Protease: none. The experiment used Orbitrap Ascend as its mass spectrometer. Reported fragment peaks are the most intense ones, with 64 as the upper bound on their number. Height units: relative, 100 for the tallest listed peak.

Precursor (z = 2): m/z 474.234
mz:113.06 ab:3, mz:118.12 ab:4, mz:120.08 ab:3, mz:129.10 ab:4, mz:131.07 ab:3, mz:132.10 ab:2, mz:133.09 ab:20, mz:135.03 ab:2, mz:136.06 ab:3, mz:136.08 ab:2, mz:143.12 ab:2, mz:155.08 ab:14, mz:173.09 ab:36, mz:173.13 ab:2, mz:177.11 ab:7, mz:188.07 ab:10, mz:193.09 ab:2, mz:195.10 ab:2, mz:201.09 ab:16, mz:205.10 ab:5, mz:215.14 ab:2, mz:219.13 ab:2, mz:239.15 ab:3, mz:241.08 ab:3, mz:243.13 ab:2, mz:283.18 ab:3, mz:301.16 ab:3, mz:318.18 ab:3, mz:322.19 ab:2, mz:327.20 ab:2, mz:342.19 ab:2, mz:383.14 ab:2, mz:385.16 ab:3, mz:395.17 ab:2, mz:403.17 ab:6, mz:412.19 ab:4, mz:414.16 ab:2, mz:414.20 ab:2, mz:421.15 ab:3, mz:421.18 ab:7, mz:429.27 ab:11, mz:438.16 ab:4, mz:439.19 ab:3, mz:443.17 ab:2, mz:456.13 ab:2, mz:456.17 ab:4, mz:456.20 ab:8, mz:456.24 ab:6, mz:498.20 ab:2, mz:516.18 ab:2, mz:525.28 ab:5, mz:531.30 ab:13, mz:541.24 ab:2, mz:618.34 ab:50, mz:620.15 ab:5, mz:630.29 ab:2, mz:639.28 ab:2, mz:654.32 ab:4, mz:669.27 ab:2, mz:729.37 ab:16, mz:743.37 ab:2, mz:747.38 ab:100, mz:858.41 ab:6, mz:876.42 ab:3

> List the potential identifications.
{"AEESGRLW": "near certain"}

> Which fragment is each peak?
y1 205.10
y2 318.18
y4 531.30
y5 618.34
y6 747.38
y7 876.42
b2 201.09
b6 630.29
b7 743.37
y6-H2O 729.37
y7-H2O 858.41
a2 173.09
int. SGR 301.16

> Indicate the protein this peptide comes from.
Thioredoxin domain-containing protein 15 (TXNDC15, Q96J42), residues 36 to 43.

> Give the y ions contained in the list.
y1, y2, y4, y5, y6 and y7.

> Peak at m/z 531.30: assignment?
The ion y4 accounts for m/z 531.30: the last 4 residues (GRLW), charge 1+.